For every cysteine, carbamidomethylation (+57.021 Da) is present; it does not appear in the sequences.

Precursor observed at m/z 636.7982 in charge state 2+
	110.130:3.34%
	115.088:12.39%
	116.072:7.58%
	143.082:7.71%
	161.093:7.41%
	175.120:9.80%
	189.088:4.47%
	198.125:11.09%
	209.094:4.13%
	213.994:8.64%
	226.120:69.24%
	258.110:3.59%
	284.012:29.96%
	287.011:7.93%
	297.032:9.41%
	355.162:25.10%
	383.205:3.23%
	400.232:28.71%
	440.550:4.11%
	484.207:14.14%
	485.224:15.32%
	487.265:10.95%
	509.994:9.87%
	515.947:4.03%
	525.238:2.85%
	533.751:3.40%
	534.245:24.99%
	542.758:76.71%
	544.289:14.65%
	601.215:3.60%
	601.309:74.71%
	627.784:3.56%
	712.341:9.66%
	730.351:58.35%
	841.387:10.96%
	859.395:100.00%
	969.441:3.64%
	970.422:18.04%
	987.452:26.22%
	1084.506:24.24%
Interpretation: STPQEEGGSPQR - 0.99
Elemental formula: C50H81N17O22
Calculated monoisotopic mass: 1271.5742 Da
Error: +6.0 ppm
Bonds covered: 10 of 11
Neutral mass: 1271.582 Da
Stretches of unproven order: S1-T2
Explained peaks:
	110.130:3.34% [unassigned]
	115.088:12.39% [unassigned]
	116.072:7.58% [unassigned]
	143.082:7.71% [unassigned]
	161.093:7.41% [a2]
	175.120:9.80% [y1]
	189.088:4.47% [b2]
	198.125:11.09% [int PQ-CO]
	209.094:4.13% [unassigned]
	213.994:8.64% [unassigned]
	226.120:69.24% [int PQ]
	258.110:3.59% [int QE]
	284.012:29.96% [unassigned]
	287.011:7.93% [unassigned]
	297.032:9.41% [unassigned]
	355.162:25.10% [int PQE]
	383.205:3.23% [y3-NH3]
	400.232:28.71% [y3]
	440.550:4.11% [unassigned]
	484.207:14.14% [int PQEE]
	485.224:15.32% [y9-H2O(2+)]
	487.265:10.95% [y4]
	509.994:9.87% [unassigned]
	515.947:4.03% [unassigned]
	525.238:2.85% [b5-H2O]
	533.751:3.40% [y10-H2O(2+)]
	534.245:24.99% [y10-NH3(2+)]
	542.758:76.71% [y10(2+)]
	544.289:14.65% [y5]
	601.215:3.60% [unassigned]
	601.309:74.71% [y6]
	627.784:3.56% [unassigned]
	712.341:9.66% [y7-H2O]
	730.351:58.35% [y7]
	841.387:10.96% [y8-H2O]
	859.395:100.00% [y8]
	969.441:3.64% [y9-H2O]
	970.422:18.04% [b10]
	987.452:26.22% [y9]
	1084.506:24.24% [y10]

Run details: The specimen is from Homo sapiens. Which fragmentation method? HCD.